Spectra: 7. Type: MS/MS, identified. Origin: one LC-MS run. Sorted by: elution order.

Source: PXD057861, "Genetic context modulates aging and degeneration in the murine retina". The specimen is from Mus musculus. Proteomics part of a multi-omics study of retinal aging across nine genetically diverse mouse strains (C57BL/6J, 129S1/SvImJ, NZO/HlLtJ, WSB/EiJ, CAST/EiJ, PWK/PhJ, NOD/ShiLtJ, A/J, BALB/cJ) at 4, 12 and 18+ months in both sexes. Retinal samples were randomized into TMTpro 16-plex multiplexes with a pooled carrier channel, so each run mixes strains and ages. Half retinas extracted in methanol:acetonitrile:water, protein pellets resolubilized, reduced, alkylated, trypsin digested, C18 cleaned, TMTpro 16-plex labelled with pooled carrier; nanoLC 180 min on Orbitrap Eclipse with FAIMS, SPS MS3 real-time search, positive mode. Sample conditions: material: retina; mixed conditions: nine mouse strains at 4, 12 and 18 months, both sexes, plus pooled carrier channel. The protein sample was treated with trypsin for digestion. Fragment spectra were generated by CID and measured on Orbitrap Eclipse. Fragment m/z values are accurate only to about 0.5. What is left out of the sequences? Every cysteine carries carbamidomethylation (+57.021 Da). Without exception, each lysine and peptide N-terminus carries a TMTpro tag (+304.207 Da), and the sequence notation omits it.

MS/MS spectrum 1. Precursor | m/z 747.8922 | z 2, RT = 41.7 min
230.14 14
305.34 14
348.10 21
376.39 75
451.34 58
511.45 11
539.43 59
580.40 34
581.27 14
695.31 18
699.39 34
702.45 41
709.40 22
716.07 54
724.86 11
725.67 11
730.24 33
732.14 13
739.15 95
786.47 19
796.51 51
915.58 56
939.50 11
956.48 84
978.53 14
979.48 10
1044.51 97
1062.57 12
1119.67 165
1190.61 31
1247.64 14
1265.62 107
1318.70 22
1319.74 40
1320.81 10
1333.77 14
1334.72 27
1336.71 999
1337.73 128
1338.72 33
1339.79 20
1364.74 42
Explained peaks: 451.34: y_1 +K, 580.40: y_2 +E, 709.40: y_3 +E, 796.51: y_4 +S, 956.48: y_5 +C, 1119.67: y_6 +Y, 376.39: b_1 +A, 539.43: b_2 +Y, 699.39: b_3 +C, 786.47: b_4 +S, 915.58: b_5 +E, 1044.51: b_6 +E, 739.15: p-H2O 2+, 581.27: y_2 M+1
Candidate sequences:
  AYCSEEK 0.99

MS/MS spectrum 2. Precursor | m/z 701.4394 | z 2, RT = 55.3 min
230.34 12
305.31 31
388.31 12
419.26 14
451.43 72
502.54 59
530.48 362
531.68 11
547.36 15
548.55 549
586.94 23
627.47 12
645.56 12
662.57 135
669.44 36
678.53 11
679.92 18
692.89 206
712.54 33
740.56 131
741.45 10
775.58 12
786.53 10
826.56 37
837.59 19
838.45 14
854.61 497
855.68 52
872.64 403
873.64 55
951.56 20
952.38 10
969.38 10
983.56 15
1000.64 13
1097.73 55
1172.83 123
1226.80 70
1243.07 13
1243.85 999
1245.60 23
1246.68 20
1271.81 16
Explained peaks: 451.43: y_1 +K, 548.55: y_2 +P, 662.57: y_3 +N, 872.64: y_5 +PL, 740.56: b_4, 854.61: b_5 +N, 502.54: a_2, 712.54: a_4, 826.56: a_5, 530.48: b_2 or y_2-H2O, 741.45: b_4 M+1, 873.64: y_5 M+1
Candidate sequences:
  PQPLNPK 0.99

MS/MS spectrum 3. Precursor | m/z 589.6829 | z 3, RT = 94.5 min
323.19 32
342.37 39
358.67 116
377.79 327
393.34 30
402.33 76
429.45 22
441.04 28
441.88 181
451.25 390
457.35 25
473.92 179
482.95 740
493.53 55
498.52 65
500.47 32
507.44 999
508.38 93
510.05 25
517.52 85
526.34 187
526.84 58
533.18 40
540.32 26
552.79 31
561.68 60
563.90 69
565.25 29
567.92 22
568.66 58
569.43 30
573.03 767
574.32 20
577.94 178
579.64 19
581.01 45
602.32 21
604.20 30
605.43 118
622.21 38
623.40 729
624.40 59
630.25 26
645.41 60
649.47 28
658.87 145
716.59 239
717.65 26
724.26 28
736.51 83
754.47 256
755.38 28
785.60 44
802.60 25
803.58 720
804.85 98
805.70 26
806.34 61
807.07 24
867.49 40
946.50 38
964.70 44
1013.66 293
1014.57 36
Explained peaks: 508.38: y_2 +GK, 623.40: y_3 +N[+0.9840], 754.47: y_4 +M, 377.79: y_4 2+, 867.49: y_5 +I, 964.70: y_6 +P, 482.95: y_6 2+, 526.34: y_7 2+ +S, 645.41: b_3 +NIL, 716.59: b_4 +A, 803.58: b_5 +S, 402.33: b_5 2+, 1013.66: b_7 +PI, 507.44: b_7 2+, 573.03: b_8 2+ +M, 658.87: b_10 2+ +N[+0.9840]G, 605.43: y_3-H2O, 736.51: y_4-H2O, 517.52: y_7-H2O 2+, 441.88: b_6-H2O 2+, 451.25: y_1 or b_6 2+, 624.40: y_3 M+1, 717.65: b_4 M+1, 755.38: y_4 M+1, 1014.57: b_7 M+1
Candidate sequences:
  NILASPIMN[+0.9840]GK 0.98

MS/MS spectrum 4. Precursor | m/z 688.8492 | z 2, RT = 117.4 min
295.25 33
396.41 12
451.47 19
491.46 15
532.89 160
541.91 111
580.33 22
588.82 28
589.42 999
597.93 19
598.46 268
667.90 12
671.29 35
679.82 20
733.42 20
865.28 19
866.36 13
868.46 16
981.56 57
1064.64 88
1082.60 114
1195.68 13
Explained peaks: 295.25: y_2 +LY, 868.46: b_5, 981.56: b_6 +L, 1082.60: b_7 +T, 1195.68: b_8 +L, 1064.64: b_7-H2O, 679.82: p-H2O 2+
Candidate sequences:
  FEDGDLTLY 0.90

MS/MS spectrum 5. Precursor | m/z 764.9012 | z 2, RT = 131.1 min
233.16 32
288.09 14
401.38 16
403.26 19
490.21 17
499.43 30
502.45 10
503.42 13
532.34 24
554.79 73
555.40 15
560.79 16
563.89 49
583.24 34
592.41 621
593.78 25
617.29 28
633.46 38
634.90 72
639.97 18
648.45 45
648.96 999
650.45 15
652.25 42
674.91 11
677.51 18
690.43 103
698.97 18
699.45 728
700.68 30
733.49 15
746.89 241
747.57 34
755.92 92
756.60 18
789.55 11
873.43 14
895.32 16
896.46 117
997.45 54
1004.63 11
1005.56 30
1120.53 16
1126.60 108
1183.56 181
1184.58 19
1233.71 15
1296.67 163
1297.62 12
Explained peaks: 233.16: y_2 +TI, 403.26: y_4 +GI, 532.34: y_5 +E, 633.46: y_6 +T, 652.25: b_3 +MTD, 896.46: b_5 +IM, 997.45: b_6 +T, 1126.60: b_7 +E, 1183.56: b_8 +G, 1296.67: b_9 +I, 747.57: b_4-H2O, 755.92: p-H2O 2+, 1184.58: b_8 M+1, 1297.62: b_9 M+1
Candidate sequences:
  MTDIMTEGITI 0.99

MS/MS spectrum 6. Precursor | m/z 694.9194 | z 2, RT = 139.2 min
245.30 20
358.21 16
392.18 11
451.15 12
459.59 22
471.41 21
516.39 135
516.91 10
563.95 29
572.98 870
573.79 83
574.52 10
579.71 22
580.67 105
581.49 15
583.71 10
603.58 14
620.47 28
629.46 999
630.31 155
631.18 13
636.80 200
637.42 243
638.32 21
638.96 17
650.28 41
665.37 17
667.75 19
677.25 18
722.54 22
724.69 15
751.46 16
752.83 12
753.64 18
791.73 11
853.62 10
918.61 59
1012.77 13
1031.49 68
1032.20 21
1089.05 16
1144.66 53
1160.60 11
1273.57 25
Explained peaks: 471.41: y_4, 722.54: b_5, 918.61: b_7 +PV, 1031.49: b_8 +L, 1144.66: b_9 +L, 637.42: a_4
Candidate sequences:
  SGSEGPVLLLL 0.90

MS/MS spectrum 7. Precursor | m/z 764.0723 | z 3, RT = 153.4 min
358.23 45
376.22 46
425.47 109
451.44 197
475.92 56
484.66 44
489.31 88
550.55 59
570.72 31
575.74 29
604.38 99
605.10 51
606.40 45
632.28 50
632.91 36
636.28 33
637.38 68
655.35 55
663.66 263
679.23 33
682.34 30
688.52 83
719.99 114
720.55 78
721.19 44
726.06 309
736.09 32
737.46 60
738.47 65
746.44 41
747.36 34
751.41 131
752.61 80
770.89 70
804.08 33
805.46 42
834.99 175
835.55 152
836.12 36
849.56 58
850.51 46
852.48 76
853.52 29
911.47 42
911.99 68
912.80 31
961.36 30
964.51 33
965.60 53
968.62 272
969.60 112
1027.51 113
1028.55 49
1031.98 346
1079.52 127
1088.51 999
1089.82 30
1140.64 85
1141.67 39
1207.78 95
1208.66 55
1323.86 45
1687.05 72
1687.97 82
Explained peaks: 604.38: y_5, 751.41: y_6 +F, 852.48: y_7 +T, 965.60: y_8 +L, 805.46: b_5, 968.62: b_6 +Y, 663.66: b_9 2+ +PFL, 719.99: b_10 2+ +L, 1687.05: b_12 +TF, 1031.98: b_15 2+ +PDY, 1088.51: b_16 2+ +L, 489.31: y_4-H2O, 1207.78: y_10-H2O, 834.99: b_12-H2O 2+, 1079.52: b_16-H2O 2+ or b_16-NH3 2+, 853.52: y_7 M+1, 969.60: b_6 M+1, 1208.66: y_10-H2O M+1, 1687.97: b_12 M+1
Candidate sequences:
  LGDNTYPFLLTFPDYLP 0.90